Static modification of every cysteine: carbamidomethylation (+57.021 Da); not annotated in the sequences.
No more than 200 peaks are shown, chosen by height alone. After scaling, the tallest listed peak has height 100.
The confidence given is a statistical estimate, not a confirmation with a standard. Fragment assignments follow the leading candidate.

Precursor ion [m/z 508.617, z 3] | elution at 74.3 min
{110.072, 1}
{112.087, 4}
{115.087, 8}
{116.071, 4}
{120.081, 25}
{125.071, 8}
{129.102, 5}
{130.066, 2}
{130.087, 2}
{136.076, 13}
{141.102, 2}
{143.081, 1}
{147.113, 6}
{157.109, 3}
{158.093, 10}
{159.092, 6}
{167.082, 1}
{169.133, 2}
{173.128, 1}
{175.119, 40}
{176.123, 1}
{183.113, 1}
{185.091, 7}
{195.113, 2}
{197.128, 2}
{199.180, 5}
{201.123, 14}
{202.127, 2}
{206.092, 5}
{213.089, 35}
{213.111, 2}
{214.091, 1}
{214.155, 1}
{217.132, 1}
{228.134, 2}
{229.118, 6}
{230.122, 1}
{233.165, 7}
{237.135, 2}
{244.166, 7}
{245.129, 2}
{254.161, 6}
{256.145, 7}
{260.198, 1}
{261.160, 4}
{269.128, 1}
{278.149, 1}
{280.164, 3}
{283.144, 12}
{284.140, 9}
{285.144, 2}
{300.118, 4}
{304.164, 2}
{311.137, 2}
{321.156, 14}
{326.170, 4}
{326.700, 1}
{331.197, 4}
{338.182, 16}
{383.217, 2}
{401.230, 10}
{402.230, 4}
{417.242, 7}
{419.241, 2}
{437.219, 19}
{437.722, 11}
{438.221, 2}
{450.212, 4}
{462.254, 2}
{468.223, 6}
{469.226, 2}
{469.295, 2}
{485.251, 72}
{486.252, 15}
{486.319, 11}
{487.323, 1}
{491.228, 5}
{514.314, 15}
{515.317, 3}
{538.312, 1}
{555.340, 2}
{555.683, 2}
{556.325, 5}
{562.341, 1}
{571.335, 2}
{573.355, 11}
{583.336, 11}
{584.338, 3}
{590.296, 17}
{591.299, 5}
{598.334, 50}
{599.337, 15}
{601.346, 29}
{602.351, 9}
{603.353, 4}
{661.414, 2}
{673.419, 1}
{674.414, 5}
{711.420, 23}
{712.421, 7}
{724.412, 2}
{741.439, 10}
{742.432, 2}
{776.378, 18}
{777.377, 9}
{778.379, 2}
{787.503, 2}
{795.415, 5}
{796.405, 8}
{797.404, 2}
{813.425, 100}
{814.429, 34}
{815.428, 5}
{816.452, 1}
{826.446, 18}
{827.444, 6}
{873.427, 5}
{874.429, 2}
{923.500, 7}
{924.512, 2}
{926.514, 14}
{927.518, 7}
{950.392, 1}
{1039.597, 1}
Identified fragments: 175.119 -> y1; 338.182 -> y2; 485.251 -> y3; 598.334 -> y4; 711.420 -> y5; 826.446 -> y6; 923.500 -> y7; 462.254 -> y7 2+; 254.161 -> b2; 401.230 -> b3; 514.314 -> b4; 601.346 -> b5; 813.425 -> b7; 926.514 -> b8; 1039.597 -> b9; 157.109 -> y1-H2O; 158.093 -> y1-NH3; 321.156 -> y2-NH3; 468.223 -> y3-NH3; 237.135 -> b2-NH3; 383.217 -> b3-H2O; 583.336 -> b5-H2O; 795.415 -> b7-H2O; 796.405 -> b7-NH3; 486.319 -> a4; 573.355 -> a5; 167.082 -> int. SP-H2O; 173.128 -> int. LS-CO; 183.113 -> int. LS-H2O; 185.091 -> int. SP; 201.123 -> int. LS; 213.089 -> int. PD; 217.132 -> int. PF-CO; 229.118 -> int. DI; 233.165 -> int. FL-CO; 245.129 -> int. PF; 261.160 -> int. FL; 283.144 -> int. FY-CO; 300.118 -> int. SPD; 311.137 -> int. FY; 326.170 -> int. PDI; 112.087 -> Imm-R-NH3; 120.081 -> Imm-F; 136.076 -> Imm-Y; 176.123 -> y1 13C; 202.127 -> int. LS 13C; 214.091 -> int. PD 13C; 230.122 -> int. DI 13C; 402.230 -> b3 13C; 469.226 -> y3-NH3 13C; 486.252 -> y3 13C; 487.323 -> a4 13C; 515.317 -> b4 13C; 584.338 -> b5-H2O 13C; 599.337 -> y4 13C; 602.351 -> b5 13C; 603.353 -> b5 13C2; 712.421 -> y5 13C; 797.404 -> b7-NH3 13C; 814.429 -> b7 13C; 815.428 -> b7 13C2; 827.444 -> y6 13C; 924.512 -> y7 13C; 927.518 -> b8 13C
Suggested sequence: RPFLSPDIIFYR 99%
Formula: C74H110N18O17 | Calculated monoisotopic mass: 1522.8296 Da | Bonds covered: 10 of 11 | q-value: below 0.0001 | From protein: Cytochrome P450 (DPMN_035140, A0A9D4M6Z3) | Precursor neutral mass: 1522.829 Da

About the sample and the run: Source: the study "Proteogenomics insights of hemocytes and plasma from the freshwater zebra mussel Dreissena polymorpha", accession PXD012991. In terms of species, the sample is from Dreissena polymorpha. The digestion used trypsin. Instrument | Q Exactive.